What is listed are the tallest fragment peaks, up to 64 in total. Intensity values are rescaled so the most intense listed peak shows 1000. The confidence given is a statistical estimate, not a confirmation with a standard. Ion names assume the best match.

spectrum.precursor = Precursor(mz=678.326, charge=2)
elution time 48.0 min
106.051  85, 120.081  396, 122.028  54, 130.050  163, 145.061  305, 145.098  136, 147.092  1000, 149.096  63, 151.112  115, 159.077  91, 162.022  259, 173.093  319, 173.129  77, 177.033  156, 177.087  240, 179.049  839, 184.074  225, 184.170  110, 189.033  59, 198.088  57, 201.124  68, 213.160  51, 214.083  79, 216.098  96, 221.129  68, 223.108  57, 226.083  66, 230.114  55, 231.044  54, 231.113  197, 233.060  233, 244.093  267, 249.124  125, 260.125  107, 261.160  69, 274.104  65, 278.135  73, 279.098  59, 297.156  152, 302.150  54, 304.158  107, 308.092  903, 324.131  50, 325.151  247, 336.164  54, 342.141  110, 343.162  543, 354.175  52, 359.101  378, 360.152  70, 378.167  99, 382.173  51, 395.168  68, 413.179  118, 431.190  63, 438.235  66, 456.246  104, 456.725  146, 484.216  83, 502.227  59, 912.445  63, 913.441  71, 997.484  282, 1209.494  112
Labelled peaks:
106.051,y1
177.087,y2
278.135,y3
145.061,b2
360.152,b5
431.190,b6
502.227,b7
159.077,y2-H2O
260.125,y3-H2O
214.083,b3-H2O
342.141,b5-H2O
413.179,b6-H2O
484.216,b7-H2O
913.441,b11-H2O
120.081,imm F
Candidates:
#1 GSSGAAATQSLFTAS (99%)
Chemical formula: C56H90N16O23
Monoisotopic mass: 1354.6365 Da
Share of listed intensity explained: 18%
Cleavages seen: 7 of 14
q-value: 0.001
Residues the ladder does not order: G1-S2, S3-A5, T8-F12

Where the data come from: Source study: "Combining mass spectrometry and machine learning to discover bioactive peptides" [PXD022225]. Sample species: Mus musculus. Heat-stabilized tissue extracted with 0.5% acetic acid or 6 M urea, 10 kDa MWCO filtration, C8 StageTips, no reduction/alkylation; nano-LC C18 160 min gradient on Q Exactive/QE HF, top6 HCD DDA. Recorded for this sample: material: liver; strain: C57BL/KS; genotype: Lepr db/+; health: lean control; time: age 15 weeks. These are peptides measured without any protease digest. Fragmentation type: HCD.